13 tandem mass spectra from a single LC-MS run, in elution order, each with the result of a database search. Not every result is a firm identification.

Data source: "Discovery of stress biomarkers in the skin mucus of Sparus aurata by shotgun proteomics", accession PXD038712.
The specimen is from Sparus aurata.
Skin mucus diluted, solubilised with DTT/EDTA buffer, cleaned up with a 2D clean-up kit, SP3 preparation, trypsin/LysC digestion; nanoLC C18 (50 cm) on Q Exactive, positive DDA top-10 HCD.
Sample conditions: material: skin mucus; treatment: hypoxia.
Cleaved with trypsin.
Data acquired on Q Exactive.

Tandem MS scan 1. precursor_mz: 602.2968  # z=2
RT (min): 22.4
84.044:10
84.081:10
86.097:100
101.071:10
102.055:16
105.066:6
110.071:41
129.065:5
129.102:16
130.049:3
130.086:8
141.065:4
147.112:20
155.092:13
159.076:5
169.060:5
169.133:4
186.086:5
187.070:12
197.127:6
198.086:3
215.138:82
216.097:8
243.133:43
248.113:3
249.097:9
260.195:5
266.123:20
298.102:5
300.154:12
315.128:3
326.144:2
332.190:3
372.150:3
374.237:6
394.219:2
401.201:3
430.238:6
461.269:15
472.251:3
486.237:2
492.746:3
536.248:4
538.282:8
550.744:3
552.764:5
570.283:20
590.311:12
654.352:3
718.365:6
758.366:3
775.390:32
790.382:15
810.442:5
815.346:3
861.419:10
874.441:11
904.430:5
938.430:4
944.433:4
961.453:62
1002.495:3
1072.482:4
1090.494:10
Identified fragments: 147.112 y1 +K, 260.195 y2 +I, 374.237 y3 +N, 461.269 y4 +S, 590.311 y5 +E, 718.365 y6 +Q, 775.390 y7 +G, 904.430 y8 +E, 961.453 y9 +G, 1090.494 y10 +E, 243.133 b2 +LE, 300.154 b3 +G, 129.102 y1-H2O, 130.086 y1-NH3, 758.366 y7-NH3, 944.433 y9-NH3, 1072.482 y10-H2O, 215.138 a2, 159.076 int. EG-CO, 169.060 int. EG-H2O, 186.086 int. GQ, 187.070 int. EG, 315.128 int. EGQ, 372.150 int. GEGQ, 84.044 Imm-E-H2O, 84.081 Imm-K-NH3, 86.097 Imm-L/I, 101.071 Imm-Q, 102.055 Imm-E
Proposed peptide: LEGEGQESNIK
Confidence: high

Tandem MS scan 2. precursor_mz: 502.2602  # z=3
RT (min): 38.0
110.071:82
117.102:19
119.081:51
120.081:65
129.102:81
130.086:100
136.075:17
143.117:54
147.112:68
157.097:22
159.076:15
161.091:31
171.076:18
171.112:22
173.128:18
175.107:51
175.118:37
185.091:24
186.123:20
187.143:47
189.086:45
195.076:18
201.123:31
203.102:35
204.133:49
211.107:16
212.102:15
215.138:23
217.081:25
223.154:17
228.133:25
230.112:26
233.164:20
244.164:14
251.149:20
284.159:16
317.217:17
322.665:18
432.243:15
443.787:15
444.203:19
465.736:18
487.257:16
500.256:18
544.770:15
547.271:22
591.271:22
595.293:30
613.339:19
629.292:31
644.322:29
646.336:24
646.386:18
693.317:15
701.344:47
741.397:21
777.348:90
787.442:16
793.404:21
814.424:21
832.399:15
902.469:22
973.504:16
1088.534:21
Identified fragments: 147.112 y1 +K, 787.442 y6, 902.469 y7 +D, 973.504 y8 +A, 487.257 y8(2+), 1088.534 y9 +D, 544.770 y9(2+), 595.293 y10(2+) +T, 203.102 b2 +TT, 129.102 y1-H2O, 130.086 y1-NH3, 185.091 b2-H2O, 175.107 a2, 110.071 Imm-H, 120.081 Imm-F
Proposed peptide: TTLTDADVEHFKK
Confidence: high

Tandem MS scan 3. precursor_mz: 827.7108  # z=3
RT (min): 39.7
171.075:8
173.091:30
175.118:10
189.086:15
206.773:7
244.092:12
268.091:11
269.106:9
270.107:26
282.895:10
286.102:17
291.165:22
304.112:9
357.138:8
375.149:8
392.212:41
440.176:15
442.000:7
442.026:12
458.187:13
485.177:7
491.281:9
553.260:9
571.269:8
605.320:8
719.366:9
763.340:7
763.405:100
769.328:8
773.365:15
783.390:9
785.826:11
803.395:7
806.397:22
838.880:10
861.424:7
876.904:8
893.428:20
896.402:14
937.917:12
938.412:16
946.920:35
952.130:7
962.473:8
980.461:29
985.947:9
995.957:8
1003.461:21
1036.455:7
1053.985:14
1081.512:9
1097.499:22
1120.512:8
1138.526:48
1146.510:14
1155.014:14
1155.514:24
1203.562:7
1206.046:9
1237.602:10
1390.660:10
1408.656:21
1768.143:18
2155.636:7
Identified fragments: 291.165 y3 +GSK, 392.212 y4 +T, 491.281 y5 +V, 605.320 y6 +N, 719.366 y7 +N, 806.397 y8 +S, 893.428 y9 +S, 980.461 y10 +S, 1081.512 y11 +T, 1138.526 y12 +G, 1237.602 y13 +V, 1408.656 y15 +GN, 773.365 y16(2+) +H, 838.880 y17(2+) +M, 896.402 y18(2+) +D, 946.920 y19(2+) +T, 1003.461 y20(2+) +I, 1053.985 y21(2+) +T, 1097.499 y22(2+) +S, 1155.014 y23(2+) +D, 173.091 b2 +AT, 375.149 b4 +DS, 1120.512 y12-H2O, 1390.660 y15-H2O, 937.917 y19-H2O(2+), 938.412 y19-NH3(2+), 1146.510 y23-NH3(2+), 270.107 b3-H2O, 357.138 b4-H2O, 458.187 b5-H2O, 571.269 b6-H2O, 1036.455 b21-H2O(2+), 171.075 int. ST-H2O, 189.086 int. ST, 269.106 int. MH, 286.102 int. TDS-H2O, 304.112 int. TDS, 485.177 int. TDMH, 1155.514 y23(2+) M+1
Proposed peptide: ATDSTITDMHGNVGTSSSNNVTGSK
Confidence: high

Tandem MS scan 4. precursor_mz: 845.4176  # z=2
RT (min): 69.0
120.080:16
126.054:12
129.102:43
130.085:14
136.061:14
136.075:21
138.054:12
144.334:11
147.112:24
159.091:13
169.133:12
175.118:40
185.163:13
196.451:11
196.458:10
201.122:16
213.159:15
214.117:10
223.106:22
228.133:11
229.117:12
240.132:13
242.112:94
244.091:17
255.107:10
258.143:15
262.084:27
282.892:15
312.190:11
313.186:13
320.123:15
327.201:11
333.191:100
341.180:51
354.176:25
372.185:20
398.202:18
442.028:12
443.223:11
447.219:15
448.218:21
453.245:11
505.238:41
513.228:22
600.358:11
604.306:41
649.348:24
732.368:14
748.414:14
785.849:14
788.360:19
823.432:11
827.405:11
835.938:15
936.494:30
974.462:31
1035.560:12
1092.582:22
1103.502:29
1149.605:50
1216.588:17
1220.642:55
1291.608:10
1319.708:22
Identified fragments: 175.118 y1 +R, 788.360 y6, 974.462 y8 +SV, 1103.502 y9 +E, 1216.588 y10 +L, 213.159 b2 +LV, 327.201 b3 +N, 185.163 a2
Proposed peptide: LVNM(+15.99)LESVQDNQQR
Confidence: fairly high
Another precursor seems to contribute: GGVSAVAGGVSTVGSTVASK (2+, m/z 845.95): 147.112 y1, 214.117 b3, 372.185 b5, 649.348 y7, 748.414 y8, 936.494 y10, 1035.560 y11, 1092.582 y12, 1149.605 y13, 1220.642 y14, 1319.708 y15

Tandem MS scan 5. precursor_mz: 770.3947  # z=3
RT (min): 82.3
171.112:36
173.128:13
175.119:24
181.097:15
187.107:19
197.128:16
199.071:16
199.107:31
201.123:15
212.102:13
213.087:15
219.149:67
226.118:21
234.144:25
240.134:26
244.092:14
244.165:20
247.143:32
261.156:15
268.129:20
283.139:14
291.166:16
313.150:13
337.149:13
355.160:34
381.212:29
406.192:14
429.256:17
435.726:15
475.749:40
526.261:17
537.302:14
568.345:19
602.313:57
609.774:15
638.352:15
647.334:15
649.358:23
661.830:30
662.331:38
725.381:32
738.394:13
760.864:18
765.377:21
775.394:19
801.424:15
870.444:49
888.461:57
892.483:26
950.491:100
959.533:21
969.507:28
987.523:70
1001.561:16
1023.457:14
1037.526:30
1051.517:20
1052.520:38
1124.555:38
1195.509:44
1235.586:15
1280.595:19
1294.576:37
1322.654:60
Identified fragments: 234.144 y2 +SK, 381.212 y3 +F, 537.302 y5 +GV, 638.352 y6 +T, 725.381 y7 +S, 950.491 y9 +PQ, 475.749 y9(2+), 1037.526 y10 +S, 1124.555 y11 +S, 1322.654 y13 +PT, 661.830 y13(2+), 801.424 b8, 888.461 b9 +S, 987.523 b10 +V, 870.444 b9-H2O, 435.726 b9-H2O(2+), 969.507 b10-H2O, 959.533 a10, 283.139 int. PNA, 313.150 int. SPQ, 526.261 int. PNASGV, 662.331 y13(2+) M+1
Proposed peptide: KFPNASGVSVPTSSPQSTGVFSK
Confidence: high

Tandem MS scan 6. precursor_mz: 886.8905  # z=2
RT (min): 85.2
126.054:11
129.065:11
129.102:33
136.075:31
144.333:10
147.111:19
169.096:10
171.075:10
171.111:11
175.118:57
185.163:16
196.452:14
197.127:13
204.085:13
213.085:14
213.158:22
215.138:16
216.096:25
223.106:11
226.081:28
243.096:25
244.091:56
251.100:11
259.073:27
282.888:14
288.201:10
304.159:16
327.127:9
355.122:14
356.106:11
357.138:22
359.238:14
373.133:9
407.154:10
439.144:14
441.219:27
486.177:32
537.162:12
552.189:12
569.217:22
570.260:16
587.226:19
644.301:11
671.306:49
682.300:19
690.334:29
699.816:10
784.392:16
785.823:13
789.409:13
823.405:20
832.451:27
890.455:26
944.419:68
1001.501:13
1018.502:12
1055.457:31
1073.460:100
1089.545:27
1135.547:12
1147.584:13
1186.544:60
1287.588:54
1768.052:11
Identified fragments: 175.118 y1 +R, 304.159 y2 +E, 441.219 y3 +H, 570.260 y4 +E, 671.306 y5 +T, 784.392 y6 +I, 944.419 y7 +C(+57.02), 1073.460 y8 +E, 1186.544 y9 +L, 1287.588 y10 +T, 644.301 y10(2+), 243.096 b2 +(+42.01)-AE, 357.138 b3 +N, 486.177 b4 +E, 587.226 b5 +T, 1055.457 y8-H2O, 699.816 y11-H2O(2+), 569.217 b5-H2O, 682.300 b6-H2O, 197.127 int. TL-H2O, 215.138 int. TL, 216.096 int. EN-CO, 226.081 int. EN-H2O, 244.091 int. EN, 355.122 int. ENE-H2O, 373.133 int. ENE
Proposed peptide: (+42.01)-AENETLEC(+57.02)ITEHER
Confidence: high

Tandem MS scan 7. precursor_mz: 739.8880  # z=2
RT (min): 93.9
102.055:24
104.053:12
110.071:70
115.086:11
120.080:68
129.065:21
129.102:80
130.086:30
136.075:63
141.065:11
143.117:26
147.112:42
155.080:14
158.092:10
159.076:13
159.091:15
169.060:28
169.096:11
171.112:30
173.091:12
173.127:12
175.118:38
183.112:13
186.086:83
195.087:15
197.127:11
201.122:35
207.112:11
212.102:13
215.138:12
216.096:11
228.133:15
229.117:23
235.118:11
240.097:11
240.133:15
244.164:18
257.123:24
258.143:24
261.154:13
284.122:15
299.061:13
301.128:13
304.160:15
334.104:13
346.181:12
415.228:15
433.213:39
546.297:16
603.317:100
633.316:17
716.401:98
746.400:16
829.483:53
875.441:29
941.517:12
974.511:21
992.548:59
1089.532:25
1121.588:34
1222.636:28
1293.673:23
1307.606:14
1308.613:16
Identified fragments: 175.118 y1 +R, 346.181 y3 +GN, 433.213 y4 +S, 546.297 y5 +L, 603.317 y6 +G, 716.401 y7 +L, 829.483 y8 +I, 992.548 y9 +Y, 1121.588 y10 +E, 1222.636 y11 +T, 1293.673 y12 +A, 186.086 b2 +GQ, 257.123 b3 +A, 169.060 b2-NH3, 240.097 b3-NH3, 158.092 a2, 143.117 int. LG-CO, 155.080 int. AT-H2O, 171.112 int. LG, 173.091 int. AT, 173.127 int. LS-CO, 183.112 int. LS-H2O, 201.122 int. LS, 240.133 int. GLS-H2O, 258.143 int. GLS, 102.055 Imm-E, 136.075 Imm-Y
Proposed peptide: GQATEYILGLSGNR
Confidence: fairly high

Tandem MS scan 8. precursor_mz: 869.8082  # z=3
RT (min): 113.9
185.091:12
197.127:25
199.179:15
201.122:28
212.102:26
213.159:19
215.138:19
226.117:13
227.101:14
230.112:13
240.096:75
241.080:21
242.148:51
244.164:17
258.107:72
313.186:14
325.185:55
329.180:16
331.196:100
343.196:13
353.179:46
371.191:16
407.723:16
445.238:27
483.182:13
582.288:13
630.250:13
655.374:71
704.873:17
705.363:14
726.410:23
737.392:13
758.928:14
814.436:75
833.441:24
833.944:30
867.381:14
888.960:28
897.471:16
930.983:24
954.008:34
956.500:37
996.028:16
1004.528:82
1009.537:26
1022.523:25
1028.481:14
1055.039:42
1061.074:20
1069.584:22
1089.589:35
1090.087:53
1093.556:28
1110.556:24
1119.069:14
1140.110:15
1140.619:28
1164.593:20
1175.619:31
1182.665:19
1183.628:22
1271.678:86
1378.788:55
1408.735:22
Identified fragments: 1271.678 y12, 1408.735 y13 +H, 704.873 y13(2+), 833.441 y16(2+) +GTV, 897.471 y17(2+) +Q, 954.008 y18(2+) +L, 1004.528 y19(2+) +T, 1061.074 y20(2+) +L, 1089.589 y21(2+) +G, 1140.110 y22(2+) +T, 1183.628 y23(2+) +S, 242.148 b3 +AGL, 329.180 b4 +S, 888.960 y17-NH3(2+), 996.028 y19-NH3(2+), 313.186 int. LAQ, 325.185 int. TLQ-H2O, 343.196 int. TLQ, 833.944 y16(2+) M+1, 1090.087 y21(2+) M+1, 1140.619 y22(2+) M+1
Proposed peptide: AGLSTGLTLQGTVHPELAQSGELTVK
Confidence: fairly high
Another precursor seems to contribute: EQLQTFSEEHPVLLTEAPLNPSK (3+, m/z 869.78): 258.107 b2, 331.196 y3, 371.191 b3, 445.238 y4, 655.374 y6, 726.410 y7, 956.500 y9, 1069.584 y10, 1182.665 y11, 1378.788 y13

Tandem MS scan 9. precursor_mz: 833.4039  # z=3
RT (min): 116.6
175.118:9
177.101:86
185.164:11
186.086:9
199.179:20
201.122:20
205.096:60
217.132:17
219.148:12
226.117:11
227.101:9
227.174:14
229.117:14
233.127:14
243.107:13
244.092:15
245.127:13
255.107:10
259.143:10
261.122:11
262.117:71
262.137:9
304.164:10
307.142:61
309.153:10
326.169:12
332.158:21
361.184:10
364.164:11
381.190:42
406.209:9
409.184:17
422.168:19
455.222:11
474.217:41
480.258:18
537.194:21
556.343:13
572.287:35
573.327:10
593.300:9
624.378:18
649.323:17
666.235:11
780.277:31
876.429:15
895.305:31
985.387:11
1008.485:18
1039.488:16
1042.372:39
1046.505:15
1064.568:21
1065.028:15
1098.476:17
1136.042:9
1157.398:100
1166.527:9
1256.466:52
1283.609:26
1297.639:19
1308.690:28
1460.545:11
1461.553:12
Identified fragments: 262.137 y2 +DK, 474.217 y4 +PD, 876.429 y8, 1039.488 y9 +Y, 1283.609 y11 +PF, 186.086 b2 +AN, 255.107 b3-H2O
Proposed peptide: ANSITLC(+57.02)PGATQPFYTTSLPDDK via the M+1 peak
Confidence: medium
Another precursor seems to contribute: GFGFVDFDNEDDC(+57.02)K (2+, m/z 832.83): 205.096 b2, 262.117 b3, 307.142 y2, 409.184 b4, 422.168 y3, 537.194 y4, 666.235 y5, 780.277 y6, 895.305 y7, 1042.372 y8, 1157.398 y9, 1256.466 y10, 1460.545 y12

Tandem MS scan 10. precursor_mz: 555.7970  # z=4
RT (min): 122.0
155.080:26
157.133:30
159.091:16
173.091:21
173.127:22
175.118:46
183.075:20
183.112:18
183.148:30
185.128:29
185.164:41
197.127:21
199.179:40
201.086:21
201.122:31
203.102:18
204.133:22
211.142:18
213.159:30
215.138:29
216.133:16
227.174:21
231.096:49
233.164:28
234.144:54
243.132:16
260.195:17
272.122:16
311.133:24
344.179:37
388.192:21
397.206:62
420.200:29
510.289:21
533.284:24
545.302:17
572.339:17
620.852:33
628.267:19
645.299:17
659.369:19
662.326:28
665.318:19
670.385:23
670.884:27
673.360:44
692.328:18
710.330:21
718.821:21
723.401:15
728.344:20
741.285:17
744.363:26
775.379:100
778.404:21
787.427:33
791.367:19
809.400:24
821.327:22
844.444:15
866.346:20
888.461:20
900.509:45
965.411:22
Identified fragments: 775.379 y6, 388.192 y6(2+), 888.461 y7 +I, 510.289 y13(3+), 185.128 b2 +LA, 692.328 b6, 157.133 a2
Proposed peptide: LAQSEYALLTEIIPEHHQK
Confidence: low
Another precursor seems to contribute: TPLSEAEFEEIMNR (3+, m/z 555.93): 175.118 y1, 420.200 y3, 533.284 y4, 662.326 y5, 728.344 b7, 791.367 y6

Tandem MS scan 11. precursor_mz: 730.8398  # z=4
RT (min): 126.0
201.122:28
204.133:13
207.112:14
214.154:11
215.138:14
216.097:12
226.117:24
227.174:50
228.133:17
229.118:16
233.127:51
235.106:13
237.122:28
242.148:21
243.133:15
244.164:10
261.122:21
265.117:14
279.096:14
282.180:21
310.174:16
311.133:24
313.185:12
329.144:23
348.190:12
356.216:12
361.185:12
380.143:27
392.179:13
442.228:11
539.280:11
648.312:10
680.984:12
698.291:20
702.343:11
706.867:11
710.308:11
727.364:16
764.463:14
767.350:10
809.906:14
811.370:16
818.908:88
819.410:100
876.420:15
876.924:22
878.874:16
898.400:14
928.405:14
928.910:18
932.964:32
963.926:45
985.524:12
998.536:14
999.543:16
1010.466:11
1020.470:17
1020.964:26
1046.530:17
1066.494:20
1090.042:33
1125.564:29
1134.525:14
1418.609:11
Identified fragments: 204.133 y2 +GK, 539.280 y5 +TAY, 702.343 y6 +Y, 1010.466 y10, 1418.609 y14, 878.874 y17(2+) +SNH, 928.405 y18(2+) +V, 963.926 y19(2+) +A, 1020.470 y20(2+) +I, 1134.525 y22(2+) +DL, 226.117 b3 +AGP, 928.910 y18(2+) M+1, 1020.964 y20(2+) M+1
Proposed peptide: AGPYTYDLIAVSNHYGGMGGGHYTAYGK
Confidence: fairly high

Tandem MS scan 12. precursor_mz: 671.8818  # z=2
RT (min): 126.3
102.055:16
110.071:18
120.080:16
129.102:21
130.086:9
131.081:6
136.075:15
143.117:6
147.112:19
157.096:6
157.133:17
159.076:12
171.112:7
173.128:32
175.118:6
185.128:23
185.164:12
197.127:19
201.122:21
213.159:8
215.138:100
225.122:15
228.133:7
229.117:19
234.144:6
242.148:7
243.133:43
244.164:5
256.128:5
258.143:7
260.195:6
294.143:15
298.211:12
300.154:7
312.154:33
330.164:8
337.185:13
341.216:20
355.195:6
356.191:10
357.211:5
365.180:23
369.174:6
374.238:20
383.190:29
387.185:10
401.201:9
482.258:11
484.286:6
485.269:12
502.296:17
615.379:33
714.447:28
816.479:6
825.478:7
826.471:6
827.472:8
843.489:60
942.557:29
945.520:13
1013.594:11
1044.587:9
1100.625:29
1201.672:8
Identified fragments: 147.112 y1 +K, 260.195 y2 +L, 374.238 y3 +N, 502.296 y4 +Q, 615.379 y5 +L, 714.447 y6 +V, 843.489 y7 +E, 942.557 y8 +V, 1013.594 y9 +A, 1100.625 y10 +S, 243.133 b2 +EL, 330.164 b3 +S, 401.201 b4 +A, 129.102 y1-H2O, 130.086 y1-NH3, 357.211 y3-NH3, 484.286 y4-H2O, 485.269 y4-NH3, 825.478 y7-H2O, 225.122 b2-H2O, 312.154 b3-H2O, 383.190 b4-H2O, 482.258 b5-H2O, 102.055 a1, 215.138 a2, 131.081 int. SA-CO, 143.117 int. AV-CO, 159.076 int. SA, 171.112 int. AV, 173.128 int. LS-CO, 185.164 int. VL-CO, 201.122 int. LS, 213.159 int. VL, 228.133 int. NL, 229.117 int. VE, 242.148 int. LQ, 258.143 int. SAV, 300.154 int. AVE, 341.216 int. VLQ, 356.191 int. LQN, 387.185 int. SAVE
Proposed peptide: ELSAVEVLQNLK
Confidence: high

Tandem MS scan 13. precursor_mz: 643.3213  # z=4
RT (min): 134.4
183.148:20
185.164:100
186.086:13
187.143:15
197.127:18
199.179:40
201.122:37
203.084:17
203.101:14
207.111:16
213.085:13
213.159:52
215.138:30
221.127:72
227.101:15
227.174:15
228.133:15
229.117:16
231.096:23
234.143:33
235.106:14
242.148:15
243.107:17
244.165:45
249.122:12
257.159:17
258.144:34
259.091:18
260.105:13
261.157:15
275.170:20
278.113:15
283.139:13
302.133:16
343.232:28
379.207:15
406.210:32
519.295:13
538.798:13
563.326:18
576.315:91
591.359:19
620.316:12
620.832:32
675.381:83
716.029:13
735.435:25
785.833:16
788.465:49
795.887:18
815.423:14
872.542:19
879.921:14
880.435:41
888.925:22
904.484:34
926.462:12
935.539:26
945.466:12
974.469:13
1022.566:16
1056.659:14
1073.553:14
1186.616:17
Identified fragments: 275.170 y2 +QK, 406.210 y3 +M, 519.295 y4 +L, 576.315 y5 +G, 675.381 y6 +V, 788.465 y7 +L, 935.539 y8 +F, 1022.566 y9 +S, 213.159 b2 +LV, 591.359 b5 +LQH, 904.484 b8 +PDT, 1186.616 b11 +PGQ, 257.159 y2-H2O, 258.144 y2-NH3, 185.164 a2, 283.139 int. PGQ, 379.207 int. LQH
Proposed peptide: LVLQHPDTPGQSDC(+57.02)SFLVGLMQK
Confidence: high